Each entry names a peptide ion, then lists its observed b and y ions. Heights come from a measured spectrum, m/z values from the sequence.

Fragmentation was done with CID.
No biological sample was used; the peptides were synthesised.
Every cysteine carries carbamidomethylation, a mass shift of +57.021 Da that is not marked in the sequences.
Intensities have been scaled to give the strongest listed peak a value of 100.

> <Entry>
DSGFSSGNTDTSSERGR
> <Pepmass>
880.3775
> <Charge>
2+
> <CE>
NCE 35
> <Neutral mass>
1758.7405
mz	abundance	assignment
260.088	1	b3
388.242	3	y3
407.156	1	b4
454.215	1	y8 2+
494.188	1	b5
517.284	1	y4
581.220	1	b6
590.271	1	y11 2+
604.316	1	y5
633.787	2	y12 2+
638.242	1	b7
677.303	2	y13 2+
691.348	1	y6
750.837	1	y14 2+
752.285	1	b8
764.811	1	b15 2+
779.348	3	y15 2+
792.396	30	y7
793.322	7	b16 2+
822.864	100	y16 2+
853.332	3	b9
907.423	1	y8
968.359	4	b10
1008.470	1	y9
1069.407	1	b11
1122.513	1	y10
1156.439	1	b12
1179.535	1	y11
1243.471	1	b13
1266.567	1	y12
1353.599	1	y13
1372.514	1	b14
1500.667	1	y14
1528.615	1	b15
1557.689	1	y15
1585.636	1	b16

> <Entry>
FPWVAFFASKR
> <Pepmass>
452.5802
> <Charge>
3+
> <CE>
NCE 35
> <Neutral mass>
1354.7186
mz	abundance	assignment
152.111	1	y2 2+
175.119	3	y1
195.627	2	y3 2+
231.145	4	y4 2+
245.128	12	b2
303.214	2	y2
304.679	8	y5 2+
378.214	6	y6 2+
390.246	13	y3
413.732	25	y7 2+
431.208	7	b3
461.283	15	y4
463.266	26	y8 2+
530.276	2	b4
556.306	100	y9 2+
591.311	1	b10 2+
601.313	6	b5
604.832	53	y10 2+
608.352	7	y5
748.382	10	b6
755.420	4	y6
826.457	8	y7
895.450	3	b7
925.525	1	y8
966.487	1	b8
1053.519	1	b9
1111.605	1	y9

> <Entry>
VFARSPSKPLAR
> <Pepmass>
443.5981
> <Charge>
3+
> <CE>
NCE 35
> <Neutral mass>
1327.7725
mz	abundance	assignment
175.119	4	y1
180.124	1	y3 2+
228.650	30	y4 2+
237.645	1	b4 2+
246.156	6	y2
247.144	10	b2
281.161	1	b5 2+
292.698	2	y5 2+
318.181	2	b3
329.687	1	b6 2+
336.214	1	y6 2+
359.240	11	y3
373.203	2	b7 2+
428.256	7	y8 2+
437.251	13	b8 2+
456.293	100	y4
474.282	10	b4
485.777	2	b9 2+
506.307	3	y9 2+
541.825	55	y10 2+
542.319	45	b10 2+
561.314	4	b5
577.838	2	b11 2+
584.388	2	y5
615.359	63	y11 2+
658.367	1	b6
671.420	1	y6
745.399	18	b7
768.473	1	y7
855.505	1	y8
873.494	13	b8
970.547	1	b9

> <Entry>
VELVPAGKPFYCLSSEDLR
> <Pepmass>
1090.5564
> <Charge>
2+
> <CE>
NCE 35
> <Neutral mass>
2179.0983
mz	abundance	assignment
342.202	8	b3
403.230	1	y3
441.271	3	b4
519.803	1	b10 2+
532.273	1	y4
538.324	1	b5
601.334	1	b11 2+
609.361	1	b6
619.305	2	y5
645.295	1	y10 2+
666.382	1	b7
681.350	1	b12 2+
693.822	1	y11 2+
706.337	5	y6
757.869	1	y12 2+
786.380	3	y13 2+
794.477	2	b8
819.421	3	y7
821.898	1	y14 2+
824.924	1	b15 2+
870.425	100	y15 2+
889.445	1	b16 2+
891.530	1	b9
919.959	12	y16 2+
946.959	1	b17 2+
976.501	18	y17 2+
979.451	7	y8
1003.501	1	b18 2+
1038.598	1	b10
1041.022	1	y18 2+
1142.515	5	y9
1201.662	2	b11
1289.583	2	y10
1361.692	1	b12
1386.636	89	y11
1474.776	1	b13
1514.731	3	y12
1561.808	1	b14
1571.752	7	y13
1642.789	3	y14
1648.840	1	b15
1739.842	50	y15
1777.883	1	b16
1838.911	1	y16
1892.910	12	b17
1951.995	1	y17

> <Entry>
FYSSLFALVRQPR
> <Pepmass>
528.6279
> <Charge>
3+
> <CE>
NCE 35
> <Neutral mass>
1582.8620
mz	abundance	assignment
175.119	1	y1
200.619	1	y3 2+
272.172	1	y2
278.669	1	y4 2+
311.139	14	b2
328.204	1	y5 2+
384.746	1	y6 2+
398.171	2	b3
400.230	1	y3
420.264	1	y7 2+
485.203	1	b4
493.798	6	y8 2+
550.340	3	y9 2+
592.827	1	b10 2+
593.856	8	y10 2+
598.287	1	b5
637.372	100	y11 2+
718.904	8	y12 2+
745.356	1	b6
768.484	1	y6
816.393	1	b7
929.477	1	b8
1028.545	1	b9

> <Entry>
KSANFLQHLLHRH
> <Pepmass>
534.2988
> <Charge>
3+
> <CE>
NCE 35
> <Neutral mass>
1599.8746
mz	abundance	assignment
156.077	2	y1
201.111	1	b4 2+
216.134	1	b2
225.122	1	y3 2+
281.664	1	y4 2+
287.171	1	b3
312.178	3	y2
331.187	1	b6 2+
338.206	2	y5 2+
395.216	1	b7 2+
401.214	1	b4
406.736	6	y6 2+
449.237	12	y3
463.746	12	b8 2+
470.765	1	y7 2+
520.288	13	b9 2+
527.307	1	y8 2+
548.283	1	b5
562.321	20	y4
576.830	5	b10 2+
600.841	4	y9 2+
645.359	3	b11 2+
657.863	3	y10 2+
661.367	1	b6
675.405	8	y5
693.381	21	y11 2+
723.410	17	b12 2+
736.897	100	y12 2+
789.425	4	b7
812.464	3	y6
926.484	2	b8
940.522	1	y7
1039.568	1	b9
1053.606	1	y8
1152.652	1	b10
1289.711	1	b11

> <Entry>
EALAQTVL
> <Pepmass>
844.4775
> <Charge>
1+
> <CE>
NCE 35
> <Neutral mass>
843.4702
mz	abundance	assignment
314.171	2	b3
332.218	1	y3
385.208	3	b4
460.277	4	y4
513.267	17	b5
531.314	4	y5
614.314	15	b6
644.398	2	y6
713.383	100	b7
715.435	1	y7

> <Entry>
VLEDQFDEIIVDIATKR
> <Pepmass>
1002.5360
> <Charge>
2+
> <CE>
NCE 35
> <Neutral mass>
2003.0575
mz	abundance	assignment
303.214	2	y2
342.202	2	b3
404.262	9	y3
457.229	6	b4
458.285	3	y8 2+
475.299	21	y4
514.827	1	y9 2+
579.348	2	y10 2+
585.288	6	b5
588.383	67	y5
703.410	63	y6
710.396	4	y12 2+
732.356	8	b6
802.478	71	y7
831.938	17	y14 2+
847.383	18	b7
915.480	100	b16 2+
915.562	100	y8
953.002	15	y16 2+
976.426	14	b8
1028.646	43	y9
1089.510	26	b9
1157.689	55	y10
1202.594	14	b10
1272.716	55	y11
1301.662	7	b11
1416.689	9	b12
1419.784	37	y12
1529.773	3	b13
1547.843	6	y13
1600.810	1	b14
1662.870	6	y14
1701.858	1	b15
1791.912	3	y15
1829.953	1	b16
1904.996	1	y16

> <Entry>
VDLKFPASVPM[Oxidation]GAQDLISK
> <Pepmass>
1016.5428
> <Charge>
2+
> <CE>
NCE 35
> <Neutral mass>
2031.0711
mz	abundance	assignment
328.187	1	b3
347.229	1	y3
456.282	5	b4
460.313	4	y4
479.274	1	b9 2+
538.276	1	y10 2+
575.340	2	y5
587.810	1	y11 2+
601.318	1	b11 2+
603.350	26	b5
631.326	1	y12 2+
665.347	1	b13 2+
700.403	1	b6
703.398	1	y6
715.371	2	y14 2+
729.376	1	b14 2+
771.440	4	b7
774.436	1	y7
788.906	10	y15 2+
831.457	4	y8
843.432	1	b16 2+
852.953	5	y16 2+
858.472	3	b8
899.974	1	b17 2+
909.495	100	y17 2+
943.490	1	b18 2+
957.540	33	b9
967.009	1	y18 2+
978.492	1	y9
1054.593	1	b10
1075.545	63	y10
1174.614	7	y11
1201.629	1	b11
1258.650	1	b12
1261.646	7	y12
1329.687	1	b13
1332.683	2	y13
1429.736	81	y14
1457.746	1	b14
1572.773	5	b15
1576.804	18	y15
1685.857	2	b16
1704.899	1	y16
1798.941	4	b17

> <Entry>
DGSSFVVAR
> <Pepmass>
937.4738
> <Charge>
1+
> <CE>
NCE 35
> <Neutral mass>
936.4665
mz	abundance	assignment
345.224	1	y3
347.120	1	b4
444.293	1	y4
494.188	1	b5
591.361	2	y5
593.257	2	b6
678.393	1	y6
692.325	1	b7
763.362	1	b8
765.425	1	y7
822.447	100	y8